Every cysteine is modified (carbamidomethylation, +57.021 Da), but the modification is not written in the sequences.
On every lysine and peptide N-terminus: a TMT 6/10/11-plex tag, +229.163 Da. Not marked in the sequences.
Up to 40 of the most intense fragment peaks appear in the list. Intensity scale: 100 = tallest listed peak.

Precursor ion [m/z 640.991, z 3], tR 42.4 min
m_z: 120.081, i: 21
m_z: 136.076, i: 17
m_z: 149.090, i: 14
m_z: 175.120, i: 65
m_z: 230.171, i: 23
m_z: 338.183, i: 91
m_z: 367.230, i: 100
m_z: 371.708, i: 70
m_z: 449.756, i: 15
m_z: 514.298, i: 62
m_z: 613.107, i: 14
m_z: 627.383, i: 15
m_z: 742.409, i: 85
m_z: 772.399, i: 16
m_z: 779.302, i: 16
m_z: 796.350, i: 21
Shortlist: {"HFIDVGAGVVDEDYR": "99%"}
Modified residues: only the fixed ones | Calculated mass: 1919.9580 Da | Matched intensity: 91% | Backbone bonds with an ion: 8 of 14 | Protein match: Deoxyuridine 5'-triphosphate nucleotidohydrolase (dut, A0A8M9P120) | Measured neutral mass: 1919.951 Da
Fragment annotation:
| m/z | ion |
|---|---|
| 367.23 | b1 |
| 338.18 | y2 |
| 742.41 | b4 |
| 371.71 | b4++ |
| 175.12 | y1 |
| 514.30 | b2 |
| 230.17 | whole tag |
| 120.08 | imm. F |
| 796.35 | y6 |
| 136.08 | imm. Y |
| 627.38 | b3 |
| 449.76 | b6++ |

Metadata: Sample organism: Danio rerio. Zebrafish were exposed for 21 days to the aromatase inhibitor fadrozole at 0, 0.1, 1 and 10 µg/L in a fish short-term reproduction assay to link aromatase inhibition with reproductive effects. Liver and gonad proteomes of each sex were quantified by TMT-6plex, with the dose groups and replicates pooled into one multiplexed run per tissue. Tissue homogenized in urea/thiourea/CHAPS/TEAB; TCEP reduction, iodoacetamide alkylation, overnight trypsin digestion; TMT-6plex labelling and pooling; nanoLC gradient 5–95% acetonitrile, data-dependent acquisition on Q Exactive. The sample: material: testis; time: 21 days exposure. Digest: trypsin. Instrument used: Q Exactive.